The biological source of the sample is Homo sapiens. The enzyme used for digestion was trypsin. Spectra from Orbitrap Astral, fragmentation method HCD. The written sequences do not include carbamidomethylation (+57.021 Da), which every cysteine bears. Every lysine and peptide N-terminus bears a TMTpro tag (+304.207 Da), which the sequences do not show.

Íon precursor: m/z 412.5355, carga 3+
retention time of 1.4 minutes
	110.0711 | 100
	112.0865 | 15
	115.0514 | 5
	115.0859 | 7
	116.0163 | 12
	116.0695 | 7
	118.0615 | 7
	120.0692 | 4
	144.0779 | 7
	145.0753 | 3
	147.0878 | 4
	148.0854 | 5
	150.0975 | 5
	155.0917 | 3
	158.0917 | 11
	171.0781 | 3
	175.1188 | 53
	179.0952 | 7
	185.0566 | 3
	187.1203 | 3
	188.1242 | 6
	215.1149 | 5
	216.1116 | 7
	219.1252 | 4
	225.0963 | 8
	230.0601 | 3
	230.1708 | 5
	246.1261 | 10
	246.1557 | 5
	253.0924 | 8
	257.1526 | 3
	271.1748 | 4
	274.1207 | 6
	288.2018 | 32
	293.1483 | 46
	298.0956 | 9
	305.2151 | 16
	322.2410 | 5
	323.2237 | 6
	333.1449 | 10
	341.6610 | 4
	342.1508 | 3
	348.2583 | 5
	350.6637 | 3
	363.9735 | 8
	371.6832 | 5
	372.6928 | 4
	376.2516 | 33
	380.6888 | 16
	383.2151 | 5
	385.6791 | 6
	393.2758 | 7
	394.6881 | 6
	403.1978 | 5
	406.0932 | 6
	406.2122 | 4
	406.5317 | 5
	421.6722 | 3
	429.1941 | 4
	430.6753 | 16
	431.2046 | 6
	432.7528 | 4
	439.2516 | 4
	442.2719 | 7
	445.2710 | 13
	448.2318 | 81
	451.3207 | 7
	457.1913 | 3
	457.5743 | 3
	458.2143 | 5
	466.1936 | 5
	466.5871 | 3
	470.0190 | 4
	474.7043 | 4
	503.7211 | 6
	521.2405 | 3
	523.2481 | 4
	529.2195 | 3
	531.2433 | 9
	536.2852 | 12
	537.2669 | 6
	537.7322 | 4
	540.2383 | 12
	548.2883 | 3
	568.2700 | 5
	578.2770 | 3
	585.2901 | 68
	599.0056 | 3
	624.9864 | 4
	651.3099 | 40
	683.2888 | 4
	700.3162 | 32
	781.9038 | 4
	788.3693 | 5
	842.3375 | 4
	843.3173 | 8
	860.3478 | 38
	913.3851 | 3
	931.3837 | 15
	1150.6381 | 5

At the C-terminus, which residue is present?
R, arginine.

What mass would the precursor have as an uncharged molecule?
From (m/z − 1.00728) × 3 we get 1234.585 Da.

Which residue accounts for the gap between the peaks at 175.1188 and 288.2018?
Measured gap 113.0830 versus residue mass 113.0841: a match to leucine or isoleucine (L/I).

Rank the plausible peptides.
1. ACDHCLR (confidence 99%)

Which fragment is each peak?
{"110.07": "imm(H)", "112.09": "imm(R-NH3)", "158.09": "y1-NH3", "175.12": "y1", "225.10": "DH-CO internal", "246.13": "CL-CO internal", "253.09": "DH internal", "271.17": "y2-NH3", "274.12": "CL internal", "288.20": "y2", "293.15": "y4^2+", "298.10": "HC internal", "305.22": "tag ion", "341.66": "y5-H2O^2+", "342.15": "y5-NH3^2+", "348.26": "a1", "350.66": "y5^2+", "376.25": "b1", "385.68": "b4-H2O^2+", "394.69": "b4^2+", "406.53": "precursor-H2O^3+", "421.67": "y6-H2O^2+", "430.68": "y6^2+", "431.20": "y3-NH3", "448.23": "y3", "474.70": "b5^2+", "531.24": "b6^2+", "536.29": "b2", "568.27": "y4-NH3", "585.29": "y4", "651.31": "b3", "683.29": "y5-NH3", "700.32": "y5", "788.37": "b4", "842.34": "y6-H2O", "843.32": "y6-NH3", "860.35": "y6"}

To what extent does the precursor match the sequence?
From the calculated m/z, 412.5363, an error of -2.0 ppm follows.

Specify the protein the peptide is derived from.
Protein-lysine N-trimethyltransferase SMYD5 (SMYD5, Q6GMV2), residues 69 to 75.

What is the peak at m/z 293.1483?
At m/z 293.1483: y4^2+, corresponding to the last 4 residues (HCLR), charge 2+.

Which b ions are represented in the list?
b1, b2, b3, b4, b5 and b6.